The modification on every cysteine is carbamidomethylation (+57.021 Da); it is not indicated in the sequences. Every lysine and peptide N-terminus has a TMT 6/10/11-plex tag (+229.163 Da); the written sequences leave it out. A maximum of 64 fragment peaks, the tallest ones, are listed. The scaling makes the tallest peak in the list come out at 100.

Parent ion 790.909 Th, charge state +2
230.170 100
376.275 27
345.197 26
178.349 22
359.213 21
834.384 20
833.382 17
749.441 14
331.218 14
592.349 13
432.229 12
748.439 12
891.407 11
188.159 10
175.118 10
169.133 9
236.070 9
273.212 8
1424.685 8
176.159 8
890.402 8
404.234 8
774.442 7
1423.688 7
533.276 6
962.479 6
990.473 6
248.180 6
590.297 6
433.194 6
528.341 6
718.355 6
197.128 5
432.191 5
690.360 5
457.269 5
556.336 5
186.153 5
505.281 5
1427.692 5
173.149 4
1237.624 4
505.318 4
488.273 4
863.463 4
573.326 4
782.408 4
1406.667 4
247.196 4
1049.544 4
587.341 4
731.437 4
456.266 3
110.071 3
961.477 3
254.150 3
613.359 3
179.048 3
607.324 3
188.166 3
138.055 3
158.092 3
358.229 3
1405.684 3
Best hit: DSTGQDGVSEK
Reliability: confident, 99%
Elemental formula: C59[13C]8H111N15[15N]2O26 | Calculated monoisotopic mass: 1579.8095 Da | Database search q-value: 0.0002 | Residues the ladder does not order: none
Peak labels: tag ion (230.17), b(1) (345.20), y(1) (376.28), a(2) (404.23), b(2) (432.23), a(3) (505.28), y(2) (505.32), b(3) (533.28), b(4) (590.30), y(3) (592.35), a(5) (690.36), b(5) (718.36), y(5) (748.44), b(6) (833.38), y(6) (863.46), b(7) (890.40)

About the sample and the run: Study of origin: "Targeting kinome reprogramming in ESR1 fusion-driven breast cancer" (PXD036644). Organisms in this study: Homo sapiens and Mus musculus. The sample: material: patient-derived xenograft tumor; clinical group: ER-positive breast cancer; fraction: 05. Proteins were proteolysed with trypsin. Acquired on LTQ Orbitrap with HCD.